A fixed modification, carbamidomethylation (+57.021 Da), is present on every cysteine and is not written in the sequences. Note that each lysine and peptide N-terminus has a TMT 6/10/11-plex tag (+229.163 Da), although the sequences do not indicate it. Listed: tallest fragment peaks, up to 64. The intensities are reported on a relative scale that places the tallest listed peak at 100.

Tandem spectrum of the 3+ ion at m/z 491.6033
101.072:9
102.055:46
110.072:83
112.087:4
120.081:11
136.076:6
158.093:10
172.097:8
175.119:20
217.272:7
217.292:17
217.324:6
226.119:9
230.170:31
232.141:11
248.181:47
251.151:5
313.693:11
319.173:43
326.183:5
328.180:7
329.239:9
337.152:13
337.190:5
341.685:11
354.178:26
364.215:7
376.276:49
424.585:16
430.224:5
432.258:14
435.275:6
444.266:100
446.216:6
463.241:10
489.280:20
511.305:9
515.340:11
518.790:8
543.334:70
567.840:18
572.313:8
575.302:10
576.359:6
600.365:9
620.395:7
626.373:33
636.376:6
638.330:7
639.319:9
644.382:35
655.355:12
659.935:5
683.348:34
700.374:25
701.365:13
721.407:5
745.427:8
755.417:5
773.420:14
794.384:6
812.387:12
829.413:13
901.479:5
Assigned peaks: 444.266 = b2, 543.334 = b3, 102.055 = immonium E, 319.173 = y3, 644.382 = b4, 683.348 = y7-NH3, 626.373 = b4-H2O, 230.170 = cleaved tag, 700.374 = y7, 175.119 = y1, 489.280 = y5, 432.258 = y4, 773.420 = b5, 829.413 = y8, 812.387 = y8-NH3, 341.685 = y7-H2O++, 515.340 = a3, 232.141 = y2, 158.093 = y1-NH3, 329.239 = b1, 101.072 = immonium Q, 745.427 = a5, 572.313 = y6, 901.479 = b6, 755.417 = b5-H2O, 112.087 = immonium R-NH3
Hits:
* VDVTEQT[Dehydrated]GLSGR (highly likely)
PTMs: dehydration on T7 | Theoretical neutral mass: 1471.7834 Da | Intensity explained: 55% | Bond coverage: 11 of 11 | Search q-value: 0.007 | Precursor neutral mass: 1471.788 Da | Order taken from the database: none

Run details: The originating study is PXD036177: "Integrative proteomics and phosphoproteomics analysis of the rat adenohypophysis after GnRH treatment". Origin (species): Rattus norvegicus. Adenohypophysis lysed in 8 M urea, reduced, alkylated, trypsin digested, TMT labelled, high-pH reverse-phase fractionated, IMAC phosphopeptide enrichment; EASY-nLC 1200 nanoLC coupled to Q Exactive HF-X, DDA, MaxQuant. Experimental condition: material: adenohypophysis; multiplexed conditions: negative control and GnRH (gonadorelin) treated. Protein cleavage by trypsin. Fragmentation mode: HCD.